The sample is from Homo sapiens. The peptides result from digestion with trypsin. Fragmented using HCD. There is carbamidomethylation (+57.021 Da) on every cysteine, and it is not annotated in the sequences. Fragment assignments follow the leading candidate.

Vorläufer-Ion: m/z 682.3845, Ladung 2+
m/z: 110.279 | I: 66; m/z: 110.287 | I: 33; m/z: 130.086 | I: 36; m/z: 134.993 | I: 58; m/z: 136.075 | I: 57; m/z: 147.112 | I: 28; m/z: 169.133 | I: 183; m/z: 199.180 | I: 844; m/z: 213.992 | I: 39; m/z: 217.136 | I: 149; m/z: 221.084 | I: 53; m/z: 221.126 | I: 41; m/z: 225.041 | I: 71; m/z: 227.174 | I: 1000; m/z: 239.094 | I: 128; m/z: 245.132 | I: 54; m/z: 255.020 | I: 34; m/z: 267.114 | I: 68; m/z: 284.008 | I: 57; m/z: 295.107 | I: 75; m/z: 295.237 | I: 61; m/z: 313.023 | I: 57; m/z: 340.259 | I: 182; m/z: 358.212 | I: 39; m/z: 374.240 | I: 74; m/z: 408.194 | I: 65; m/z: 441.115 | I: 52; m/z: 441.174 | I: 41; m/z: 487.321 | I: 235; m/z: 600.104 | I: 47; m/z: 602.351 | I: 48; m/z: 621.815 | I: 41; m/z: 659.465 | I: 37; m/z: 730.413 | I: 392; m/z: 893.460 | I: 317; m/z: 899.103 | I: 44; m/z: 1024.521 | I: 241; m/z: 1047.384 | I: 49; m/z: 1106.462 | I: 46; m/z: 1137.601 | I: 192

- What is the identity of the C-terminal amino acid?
  Lysine (K).

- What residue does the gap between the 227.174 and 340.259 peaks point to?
  The match is leucine or isoleucine (L/I): gap 113.085, residue mass 113.084.

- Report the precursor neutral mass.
  1362.754 Da; that is (m/z − 1.00728) times 2.

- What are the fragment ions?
  147.112 (y1); 374.240 (y3); 487.321 (y4); 602.351 (y5); 730.413 (y7); 893.460 (y8); 1024.521 (y9); 1137.601 (y10); 227.174 (b2); 340.259 (b3); 130.086 (y1-NH3); 199.180 (a2); 217.136 (internal IM-CO); 245.132 (internal IM); 358.212 (internal LIM); 408.194 (internal IMY); 136.075 (imm(Y))

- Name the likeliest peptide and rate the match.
  LLIMYGADLNIK - 0.99

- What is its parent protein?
  Ankyrin repeat domain-containing protein 1 (ANKRD1, Q15327), residues 270 to 281.

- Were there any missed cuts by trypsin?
  There are none.